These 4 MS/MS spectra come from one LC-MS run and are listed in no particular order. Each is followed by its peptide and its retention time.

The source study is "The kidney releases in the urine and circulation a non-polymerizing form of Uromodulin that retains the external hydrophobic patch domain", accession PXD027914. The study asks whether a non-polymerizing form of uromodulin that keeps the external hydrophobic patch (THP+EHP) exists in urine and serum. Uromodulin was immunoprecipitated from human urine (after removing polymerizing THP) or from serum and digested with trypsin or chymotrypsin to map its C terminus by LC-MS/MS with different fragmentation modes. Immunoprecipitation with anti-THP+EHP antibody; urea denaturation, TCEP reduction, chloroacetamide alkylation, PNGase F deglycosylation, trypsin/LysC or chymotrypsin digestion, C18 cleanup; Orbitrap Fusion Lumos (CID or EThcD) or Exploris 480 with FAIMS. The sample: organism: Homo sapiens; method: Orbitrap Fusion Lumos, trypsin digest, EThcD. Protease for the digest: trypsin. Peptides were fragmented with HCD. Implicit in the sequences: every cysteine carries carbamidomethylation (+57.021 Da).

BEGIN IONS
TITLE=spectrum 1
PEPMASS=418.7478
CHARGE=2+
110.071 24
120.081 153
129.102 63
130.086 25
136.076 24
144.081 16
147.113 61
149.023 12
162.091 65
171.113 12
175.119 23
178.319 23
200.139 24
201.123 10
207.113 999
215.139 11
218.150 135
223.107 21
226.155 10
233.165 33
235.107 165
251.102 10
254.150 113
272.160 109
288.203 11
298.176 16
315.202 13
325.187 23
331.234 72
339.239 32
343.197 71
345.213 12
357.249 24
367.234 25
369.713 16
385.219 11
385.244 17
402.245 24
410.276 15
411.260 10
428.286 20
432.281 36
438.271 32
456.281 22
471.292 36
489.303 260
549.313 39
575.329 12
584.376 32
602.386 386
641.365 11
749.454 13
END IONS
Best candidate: SFLGTLAK, 0.99
Peaks accounted for: 207.113 a2 | 602.386 y6 | 489.303 y5 | 235.107 b2 | 120.081 imm. F | 218.150 y2 | 254.150 internal LGT-H2O | 272.160 internal LGT | 331.234 y3 | 343.197 internal GTLA | 129.102 y1-H2O | 147.113 y1 | 432.281 y4 | 471.292 y5-H2O | 584.376 y6-H2O | 130.086 y1-NH3 | 200.139 y2-H2O | 385.244 internal LGTL | 749.454 y7 | 171.113 internal LG | 215.139 internal TL | 201.123 y2-NH3
RT (min): 55.0

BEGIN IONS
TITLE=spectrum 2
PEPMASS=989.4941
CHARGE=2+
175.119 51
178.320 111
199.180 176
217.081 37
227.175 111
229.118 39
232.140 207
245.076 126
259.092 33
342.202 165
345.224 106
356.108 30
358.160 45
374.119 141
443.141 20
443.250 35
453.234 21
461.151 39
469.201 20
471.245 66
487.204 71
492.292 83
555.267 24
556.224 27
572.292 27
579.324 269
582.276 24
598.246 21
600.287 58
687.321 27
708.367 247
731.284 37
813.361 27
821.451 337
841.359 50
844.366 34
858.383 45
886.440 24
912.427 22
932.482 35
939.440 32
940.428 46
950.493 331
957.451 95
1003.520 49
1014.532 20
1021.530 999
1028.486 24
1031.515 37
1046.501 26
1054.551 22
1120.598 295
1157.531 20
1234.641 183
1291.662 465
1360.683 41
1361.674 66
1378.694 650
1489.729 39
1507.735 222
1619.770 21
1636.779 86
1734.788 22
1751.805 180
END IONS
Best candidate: LLDEESGNVAELESFIGR, 0.99
Peaks accounted for: 1021.530 y9 | 1378.694 y13 | 1291.662 y12 | 821.451 y7 | 950.493 y8 | 1120.598 y10 | 579.324 y5 | 708.367 y6 | 1507.735 y14 | 232.140 y2 | 1234.641 y11 | 1751.805 y16 | 199.180 a2 | 342.202 b3 | 374.119 internal DEE | 245.076 internal DE | 227.175 b2 | 345.224 y3 | 957.451 b9 | 1636.779 y15 | 492.292 y4 | 487.204 internal LDEE | 471.245 b4 | 1361.674 y13-NH3 | 600.287 b5 | 175.119 y1 | 841.359 b8-NH3 | 1003.520 y9-H2O | 940.428 b9-NH3 | 858.383 b8 | 358.160 internal LDE | 1360.683 y13-H2O | 229.118 internal LD | 461.151 internal DEES | 1489.729 y14-H2O | 217.081 internal ES | 443.250 a4 | 932.482 y8-H2O | 259.092 internal EE | 939.440 b9-H2O | 356.108 internal DEE-H2O | 572.292 a5 | 687.321 b6 | 1028.486 b10 | 582.276 b5-H2O | 1734.788 y16-NH3 | 453.234 b4-H2O | 1157.531 b11
RT (min): 140.0

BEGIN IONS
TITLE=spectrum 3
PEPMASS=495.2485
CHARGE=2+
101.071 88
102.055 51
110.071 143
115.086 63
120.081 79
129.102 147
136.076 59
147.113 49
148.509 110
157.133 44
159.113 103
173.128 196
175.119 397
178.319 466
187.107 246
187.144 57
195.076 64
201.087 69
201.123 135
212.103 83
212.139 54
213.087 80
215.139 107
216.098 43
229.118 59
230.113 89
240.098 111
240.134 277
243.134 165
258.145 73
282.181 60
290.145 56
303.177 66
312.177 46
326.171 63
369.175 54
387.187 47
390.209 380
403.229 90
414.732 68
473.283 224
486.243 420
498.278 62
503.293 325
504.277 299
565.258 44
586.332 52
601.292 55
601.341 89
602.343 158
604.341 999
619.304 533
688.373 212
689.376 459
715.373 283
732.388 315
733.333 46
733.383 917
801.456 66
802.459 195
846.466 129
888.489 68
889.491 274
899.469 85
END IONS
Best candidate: QEIDTLDR, 0.99
Peaks accounted for: 619.304 y5 | 486.243 precursor-H2O^2 | 175.119 y1 | 732.388 y6 | 504.277 y4 | 240.098 b2-H2O | 403.229 y3 | 230.113 a2 | 101.071 a1 | 290.145 y2 | 601.292 y5-H2O | 102.055 imm. E
RT (min): 25.8

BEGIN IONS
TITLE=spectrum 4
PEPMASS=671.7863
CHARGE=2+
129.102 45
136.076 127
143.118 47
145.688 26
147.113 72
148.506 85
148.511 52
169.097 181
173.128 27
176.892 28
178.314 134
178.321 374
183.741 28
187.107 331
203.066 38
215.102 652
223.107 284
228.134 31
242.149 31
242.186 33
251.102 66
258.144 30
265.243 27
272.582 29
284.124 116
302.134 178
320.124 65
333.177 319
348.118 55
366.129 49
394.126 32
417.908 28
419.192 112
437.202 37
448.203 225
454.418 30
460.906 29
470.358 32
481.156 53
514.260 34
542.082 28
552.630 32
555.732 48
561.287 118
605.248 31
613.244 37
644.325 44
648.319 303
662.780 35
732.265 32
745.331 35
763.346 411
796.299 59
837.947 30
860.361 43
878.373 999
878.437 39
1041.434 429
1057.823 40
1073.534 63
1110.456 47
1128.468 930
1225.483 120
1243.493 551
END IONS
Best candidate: VDSYDDSLDGEK, 0.99
Peaks accounted for: 878.373 y8 | 1128.468 y10 | 215.102 b2 | 1243.493 y11 | 1041.434 y9 | 763.346 y7 | 187.107 a2 | 333.177 y3 | 648.319 y6 | 223.107 internal SY-CO | 448.203 y4 | 302.134 b3 | 136.076 imm. Y | 1225.483 y11-H2O | 561.287 y5 | 284.124 b3-H2O | 147.113 y1 | 251.102 internal SY | 348.118 internal DSY-H2O | 481.156 internal DSYD | 366.129 internal DSY | 555.732 y10-H2O^2 | 1110.456 y10-H2O | 129.102 y1-H2O | 860.361 y8-H2O | 203.066 internal DS | 613.244 y11-H2O^2 | 662.780 precursor-H2O^2 | 745.331 y7-H2O | 394.126 internal YDD | 258.144 y2-H2O
RT (min): 35.2